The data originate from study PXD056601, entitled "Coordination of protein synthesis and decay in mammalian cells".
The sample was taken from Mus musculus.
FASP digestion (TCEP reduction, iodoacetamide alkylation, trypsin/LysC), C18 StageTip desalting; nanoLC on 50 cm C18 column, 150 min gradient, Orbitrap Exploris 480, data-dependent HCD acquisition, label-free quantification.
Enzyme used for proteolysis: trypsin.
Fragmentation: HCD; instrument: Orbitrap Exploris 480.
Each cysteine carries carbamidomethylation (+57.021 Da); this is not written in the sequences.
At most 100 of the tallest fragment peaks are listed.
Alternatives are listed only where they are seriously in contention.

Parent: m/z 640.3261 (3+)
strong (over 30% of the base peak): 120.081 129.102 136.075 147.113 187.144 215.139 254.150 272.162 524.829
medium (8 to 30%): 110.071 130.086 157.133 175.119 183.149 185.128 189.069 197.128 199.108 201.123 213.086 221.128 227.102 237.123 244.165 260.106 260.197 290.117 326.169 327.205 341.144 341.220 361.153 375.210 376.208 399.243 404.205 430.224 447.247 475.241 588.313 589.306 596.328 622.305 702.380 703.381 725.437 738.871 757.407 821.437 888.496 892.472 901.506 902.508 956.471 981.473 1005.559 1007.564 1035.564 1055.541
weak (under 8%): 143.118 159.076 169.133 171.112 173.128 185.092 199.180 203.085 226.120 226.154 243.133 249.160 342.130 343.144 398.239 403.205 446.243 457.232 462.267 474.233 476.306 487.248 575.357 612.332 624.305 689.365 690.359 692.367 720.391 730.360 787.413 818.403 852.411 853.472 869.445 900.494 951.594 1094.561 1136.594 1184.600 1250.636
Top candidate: TLIDPENMLATTNKTEK
Probability correct: 0.90
Mass error: -8.0 ppm
Bond coverage: 9 of 16
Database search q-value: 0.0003
Measured neutral mass: 1917.956 Da
Order not shown by the fragments: T1-L2, I3-D4, P5-E6, T12-E16
Matched peaks: 147.113 (y1), 720.391 (y6), 821.437 (y7), 892.472 (y8), 1005.559 (y9), 1136.594 (y10), 1250.636 (y11), 738.871 (y13^2), 215.139 (b2), 129.102 (y1-H2O), 130.086 (y1-NH3), 702.380 (y6-H2O), 730.360 (y13-NH3^2), 197.128 (b2-H2O), 187.144 (a2), 326.169 (int IDP), 341.144 (int PEN), 342.130 (int DPE)
Further peaks fit a co-eluting peptide: IALYETPTGWK (2+, m/z 639.84): 185.128 (b2), 588.313 (y5), 689.365 (y6), 818.403 (y7), 981.473 (y8)